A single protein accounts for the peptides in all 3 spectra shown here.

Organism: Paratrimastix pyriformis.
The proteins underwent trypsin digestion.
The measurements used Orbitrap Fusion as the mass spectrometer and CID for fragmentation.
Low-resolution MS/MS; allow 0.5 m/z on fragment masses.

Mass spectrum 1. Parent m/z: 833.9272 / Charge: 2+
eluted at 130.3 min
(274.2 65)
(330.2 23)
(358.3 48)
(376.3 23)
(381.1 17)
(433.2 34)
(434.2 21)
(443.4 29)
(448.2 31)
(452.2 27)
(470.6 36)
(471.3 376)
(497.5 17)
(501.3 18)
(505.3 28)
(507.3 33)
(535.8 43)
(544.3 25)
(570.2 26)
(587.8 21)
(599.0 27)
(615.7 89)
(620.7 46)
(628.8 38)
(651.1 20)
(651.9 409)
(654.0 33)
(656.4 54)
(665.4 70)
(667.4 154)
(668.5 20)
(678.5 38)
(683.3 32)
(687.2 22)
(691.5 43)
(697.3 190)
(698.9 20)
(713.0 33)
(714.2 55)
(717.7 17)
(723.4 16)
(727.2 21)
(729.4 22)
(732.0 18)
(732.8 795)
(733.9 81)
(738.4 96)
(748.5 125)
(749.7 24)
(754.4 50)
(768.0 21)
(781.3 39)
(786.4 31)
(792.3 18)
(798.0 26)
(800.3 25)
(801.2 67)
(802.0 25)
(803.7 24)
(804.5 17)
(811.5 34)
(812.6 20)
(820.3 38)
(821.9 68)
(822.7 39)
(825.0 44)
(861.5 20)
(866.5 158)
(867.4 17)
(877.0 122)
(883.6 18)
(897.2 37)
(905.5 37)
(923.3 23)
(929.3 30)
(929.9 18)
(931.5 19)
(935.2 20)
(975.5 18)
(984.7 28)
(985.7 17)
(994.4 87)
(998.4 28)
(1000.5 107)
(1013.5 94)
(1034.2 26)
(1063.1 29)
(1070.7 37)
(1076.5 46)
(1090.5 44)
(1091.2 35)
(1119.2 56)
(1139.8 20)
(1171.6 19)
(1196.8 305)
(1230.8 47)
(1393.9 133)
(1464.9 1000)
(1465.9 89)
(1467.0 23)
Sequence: [TMT6plex]-GAIPVAQFGC[Carbamidomethyl]YAPS [confident, 99%]
Assignments:
274.2,y3
801.2,y7
929.3,y8
1000.5,y9
1196.8,y11
358.3,b2
471.3,b3
667.4,b5
738.4,b6
866.5,b7
1013.5,b8
1070.7,b9
1230.8,b10
1393.9,b11
1464.9,b12
330.2,a2
443.4,a3
668.5,b5 isotope
867.4,b7 isotope
1465.9,b12 isotope

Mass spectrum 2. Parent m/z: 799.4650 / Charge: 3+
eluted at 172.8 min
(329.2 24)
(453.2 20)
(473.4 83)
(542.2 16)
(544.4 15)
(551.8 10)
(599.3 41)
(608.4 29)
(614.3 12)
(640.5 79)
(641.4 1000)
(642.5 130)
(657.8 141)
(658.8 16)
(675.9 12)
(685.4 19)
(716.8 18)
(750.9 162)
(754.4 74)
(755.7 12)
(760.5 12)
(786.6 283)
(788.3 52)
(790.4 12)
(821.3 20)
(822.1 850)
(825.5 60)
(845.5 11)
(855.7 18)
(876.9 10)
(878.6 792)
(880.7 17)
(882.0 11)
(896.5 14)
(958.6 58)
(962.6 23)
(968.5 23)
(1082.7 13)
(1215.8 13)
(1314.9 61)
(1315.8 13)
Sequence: [TMT6plex]-AC[Carbamidomethyl]DVIGLGSLVWAALPAPK[TMT6plex] [confident, 99%]
Assignments:
473.4,y2
641.4,y4
754.4,y5
825.5,y6
968.5,y17++
788.3,b5
958.6,b7
608.4,b10++
1314.9,b11
657.8,b11++
750.9,b12++
786.6,b13++
822.1,b14++
962.6,b17++
599.3,b10-H2O++
878.6,b15++ or y7-H2O
642.5,y4 isotope
1315.8,b11 isotope

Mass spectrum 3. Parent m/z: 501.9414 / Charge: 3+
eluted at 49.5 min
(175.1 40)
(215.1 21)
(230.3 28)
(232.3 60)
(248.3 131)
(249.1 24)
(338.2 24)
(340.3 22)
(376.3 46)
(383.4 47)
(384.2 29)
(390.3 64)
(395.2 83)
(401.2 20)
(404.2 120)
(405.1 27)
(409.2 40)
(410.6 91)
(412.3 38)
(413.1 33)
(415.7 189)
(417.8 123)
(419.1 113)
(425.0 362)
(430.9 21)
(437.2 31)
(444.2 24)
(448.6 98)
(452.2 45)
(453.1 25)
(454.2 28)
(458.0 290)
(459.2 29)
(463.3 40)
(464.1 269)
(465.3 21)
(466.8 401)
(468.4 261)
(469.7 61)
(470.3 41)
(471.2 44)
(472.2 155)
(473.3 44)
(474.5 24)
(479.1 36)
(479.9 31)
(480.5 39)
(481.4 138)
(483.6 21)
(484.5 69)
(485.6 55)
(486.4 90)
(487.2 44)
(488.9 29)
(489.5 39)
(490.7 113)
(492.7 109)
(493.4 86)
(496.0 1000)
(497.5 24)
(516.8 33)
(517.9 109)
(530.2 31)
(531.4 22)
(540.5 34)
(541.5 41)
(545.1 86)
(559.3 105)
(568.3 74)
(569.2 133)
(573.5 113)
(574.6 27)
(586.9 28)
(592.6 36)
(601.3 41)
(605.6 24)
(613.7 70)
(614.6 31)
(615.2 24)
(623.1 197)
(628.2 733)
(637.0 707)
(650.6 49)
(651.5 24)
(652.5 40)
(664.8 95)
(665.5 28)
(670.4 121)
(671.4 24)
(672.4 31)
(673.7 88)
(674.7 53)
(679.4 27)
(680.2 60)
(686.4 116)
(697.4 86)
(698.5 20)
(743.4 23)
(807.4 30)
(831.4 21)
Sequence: [TMT6plex]-LEPTHQVTHVN [confident, 99%]
Assignments:
697.4,y6
417.8,y7++
472.2,b2
670.4,b4
807.4,b5
404.2,b5++
517.9,b7++
637.0,b9++
425.0,b9+++
686.4,b10++
458.0,b10+++
395.2,b5-H2O++
559.3,b8-H2O++
468.4,b6++ or y8++
569.2,y5 or b3
628.2,b9-H2O++ or b9-NH3++
496.0,precursor-H2O+++
473.3,b2 isotope
671.4,b4 isotope
698.5,y6 isotope

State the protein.
Kinesin-like protein (PAPYR_8701, A0ABQ8UFJ9).

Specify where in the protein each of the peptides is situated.
LEPTHQVTHVN (680-690), ACDVIGLGSLVWAALPAPK (711-729), GAIPVAQFGCYAPS (772-785).

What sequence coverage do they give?
Covered residues: 44/988 (4%).